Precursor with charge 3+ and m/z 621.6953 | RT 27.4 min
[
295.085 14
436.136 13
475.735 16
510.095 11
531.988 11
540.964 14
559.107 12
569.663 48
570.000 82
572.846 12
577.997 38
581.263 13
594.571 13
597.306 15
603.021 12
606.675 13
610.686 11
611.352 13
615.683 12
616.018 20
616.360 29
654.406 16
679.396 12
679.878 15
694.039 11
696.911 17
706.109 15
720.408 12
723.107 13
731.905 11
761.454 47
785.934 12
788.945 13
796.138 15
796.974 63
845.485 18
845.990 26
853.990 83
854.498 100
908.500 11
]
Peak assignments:
  654.41 y11(2+)
  761.45 y13(2+)
  796.97 y14(2+)
  853.99 y15(2+)
  569.66 y15(3+)
  475.74 b9(2+)
  845.49 y15-NH3(2+)
  615.68 precursor-H2O(3+)
  616.02 precursor-NH3(3+)
  570.00 y15(3+)+i
  845.99 y15-NH3(2+)+i
  854.50 y15(2+)+i
Suggested sequence: GVNADVEKHLELGKKLL (90%)
PTMs: none | Elemental formula: C83H143N23O25 | Theoretical neutral mass: 1862.0625 Da | Organism: Mus musculus | Observed mass: 1862.064 Da

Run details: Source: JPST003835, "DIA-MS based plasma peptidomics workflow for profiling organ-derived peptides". Organism(s): Mus musculus. Recorded for this sample: material: liver; extract: endogenous peptide extract. Proteolytic digestion was not part of the sample preparation. Instrument used: timsTOF HT.